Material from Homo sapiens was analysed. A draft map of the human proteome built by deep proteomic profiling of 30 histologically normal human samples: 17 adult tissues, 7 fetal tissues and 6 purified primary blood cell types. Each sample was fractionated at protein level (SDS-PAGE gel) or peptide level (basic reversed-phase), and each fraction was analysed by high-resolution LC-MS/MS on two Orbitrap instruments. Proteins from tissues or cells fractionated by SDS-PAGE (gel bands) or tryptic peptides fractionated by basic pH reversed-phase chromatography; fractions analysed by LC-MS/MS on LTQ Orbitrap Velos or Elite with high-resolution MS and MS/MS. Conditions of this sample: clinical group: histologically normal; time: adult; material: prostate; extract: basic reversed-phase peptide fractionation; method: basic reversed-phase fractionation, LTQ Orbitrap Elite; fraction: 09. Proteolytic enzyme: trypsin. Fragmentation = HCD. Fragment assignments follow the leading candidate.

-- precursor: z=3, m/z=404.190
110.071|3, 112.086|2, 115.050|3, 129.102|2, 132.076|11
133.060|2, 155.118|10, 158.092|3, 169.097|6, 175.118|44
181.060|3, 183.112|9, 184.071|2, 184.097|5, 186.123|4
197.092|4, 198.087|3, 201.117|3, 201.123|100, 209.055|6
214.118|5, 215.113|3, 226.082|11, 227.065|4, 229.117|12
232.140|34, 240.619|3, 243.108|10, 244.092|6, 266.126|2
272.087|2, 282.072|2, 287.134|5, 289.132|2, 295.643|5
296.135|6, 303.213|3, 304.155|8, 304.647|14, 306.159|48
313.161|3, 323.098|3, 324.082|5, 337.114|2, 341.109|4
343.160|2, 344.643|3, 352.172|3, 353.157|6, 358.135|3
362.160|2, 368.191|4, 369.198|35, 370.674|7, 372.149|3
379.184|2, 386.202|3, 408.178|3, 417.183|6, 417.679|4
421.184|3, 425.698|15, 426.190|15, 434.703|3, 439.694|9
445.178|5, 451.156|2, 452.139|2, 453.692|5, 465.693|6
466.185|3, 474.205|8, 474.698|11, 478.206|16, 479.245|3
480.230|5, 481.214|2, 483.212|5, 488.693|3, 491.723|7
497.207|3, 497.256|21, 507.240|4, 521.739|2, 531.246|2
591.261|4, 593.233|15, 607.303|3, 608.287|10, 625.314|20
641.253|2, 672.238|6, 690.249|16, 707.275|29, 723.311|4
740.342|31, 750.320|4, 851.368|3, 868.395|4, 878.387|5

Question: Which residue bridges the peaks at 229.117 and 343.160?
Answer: A residue mass of 114.043, that of asparagine (N), matches the observed gap of 114.043.

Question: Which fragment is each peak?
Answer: 175.118 y(1); 232.140 y(2); 369.198 y(3); 497.256 y(4); 625.314 y(5); 313.161 y(5)²⁺; 740.342 y(6); 370.674 y(6)²⁺; 868.395 y(7); 434.703 y(7)²⁺; 491.723 y(8)²⁺; 229.117 b(2); 343.160 b(3); 158.092 y(1)-NH3; 215.113 y(2)-NH3; 352.172 y(3)-NH3; 479.245 y(4)-H2O; 480.230 y(4)-NH3; 240.619 y(4)-NH3²⁺; 608.287 y(5)-NH3; 304.647 y(5)-NH3²⁺; 723.311 y(6)-NH3; 362.160 y(6)-NH3²⁺; 851.368 y(7)-NH3; 425.698 y(7)-H2O²⁺; 426.190 y(7)-NH3²⁺; 483.212 y(8)-NH3²⁺; 201.123 a(2); 243.108 int NQ; 244.092 int QD; 266.126 int QH; 358.135 int NQD; 372.149 int QDQ; 110.071 immonium H; 112.086 immonium R-NH3

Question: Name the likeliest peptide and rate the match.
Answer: N(+0.98)LNQDQQHGR
P(correct): 0.98

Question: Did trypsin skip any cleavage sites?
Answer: Missed sites: 0.

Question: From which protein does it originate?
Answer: Semenogelin-1 (SEMG1, P04279), residues 272 to 281.